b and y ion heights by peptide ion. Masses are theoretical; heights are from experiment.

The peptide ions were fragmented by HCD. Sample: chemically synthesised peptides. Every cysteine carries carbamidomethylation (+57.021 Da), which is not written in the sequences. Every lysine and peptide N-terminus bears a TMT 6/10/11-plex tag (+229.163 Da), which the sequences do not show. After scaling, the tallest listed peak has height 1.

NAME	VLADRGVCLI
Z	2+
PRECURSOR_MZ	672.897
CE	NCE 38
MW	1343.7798
- (132.1019,0.10) y1
- (245.1860,0.21) y2
- (329.2386,1.00) b1
- (392.7476,0.37) b5++
- (405.2166,0.15) y3
- (421.2583,0.12) b6++
- (442.3227,0.37) b2
- (470.7925,0.14) b7++
- (513.3598,0.22) b3
- (550.8078,0.63) b8++
- (607.3499,0.36) b9++
- (628.3867,0.74) b4
- (717.4076,0.63) y6
- (784.4879,0.04) b5
- (832.4346,0.07) y7
- (903.4717,0.33) y8
- (940.5778,0.03) b7
- (1016.5557,0.62) y9
- (1100.6084,0.03) b8

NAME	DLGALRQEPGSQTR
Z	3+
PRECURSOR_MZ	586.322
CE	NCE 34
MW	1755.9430
- (175.1190,0.35) y1
- (276.1666,0.05) y2
- (323.1694,0.21) y6++
- (345.1971,0.28) b1
- (404.2252,0.03) y3
- (428.2661,0.34) b6++
- (458.2812,0.06) b2
- (491.2572,0.03) y4
- (492.2954,0.11) b7++
- (515.3027,0.13) b3
- (529.7705,0.02) y9++
- (548.2787,0.10) y5
- (556.8167,0.88) b8++
- (605.3431,0.03) b9++
- (621.8311,0.02) y11++
- (633.8538,0.16) b10++
- (645.3315,1.00) y6
- (650.3419,0.08) y12++
- (677.3698,0.18) b11++
- (699.4238,0.15) b5
- (706.8839,0.53) y13++
- (741.3991,0.20) b12++
- (774.3741,0.11) y7
- (791.9230,0.12) b13++
- (902.4326,0.12) y8

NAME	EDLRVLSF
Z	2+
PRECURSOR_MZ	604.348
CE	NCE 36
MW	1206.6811
- (166.0863,0.14) y1
- (253.1183,0.16) y2
- (359.2128,0.10) b1
- (372.2161,0.25) b4++
- (421.7503,0.05) b5++
- (474.2397,0.90) b2
- (478.2923,0.10) b6++
- (521.8083,0.11) b7++
- (621.3719,0.03) y5
- (734.4559,1.00) y6
- (849.4828,0.10) y7